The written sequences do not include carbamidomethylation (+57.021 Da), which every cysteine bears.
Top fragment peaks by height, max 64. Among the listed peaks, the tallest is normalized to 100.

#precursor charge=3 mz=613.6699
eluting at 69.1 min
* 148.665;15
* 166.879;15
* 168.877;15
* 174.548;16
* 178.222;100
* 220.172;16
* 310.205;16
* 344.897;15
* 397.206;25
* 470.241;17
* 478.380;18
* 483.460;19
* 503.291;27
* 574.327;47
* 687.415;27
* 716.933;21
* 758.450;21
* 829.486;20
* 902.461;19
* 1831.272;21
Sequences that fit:
  ESNVPLADIAAALAVQTR | 90%
Mass error: -1.0 ppm
Share of listed intensity explained: 34%
Bond coverage: 5 of 17
Protein's organism: Mycolicibacterium smegmatis
Precursor neutral mass: 1837.988 Da
Stretches of unproven order: E1-A10, V15-R18
Interpreted peaks: 574.327: y5, 503.291: y4, 687.415: y6, 397.206: int(PLAD), 758.450: y7, 829.486: y8

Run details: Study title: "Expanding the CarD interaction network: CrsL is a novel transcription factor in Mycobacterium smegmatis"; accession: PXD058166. Species: Mycolicibacterium smegmatis. Experimental condition: material: cells; genotype: wild type (untagged); time: stationary phase (24 h); medium: Middlebrook 7H9 with 0.2% glycerol and 0.05% Tween 80; extract: anti-FLAG immunoprecipitation eluate. Protein cleavage by trypsin. Run on Orbitrap Fusion Lumos, fragmented with HCD.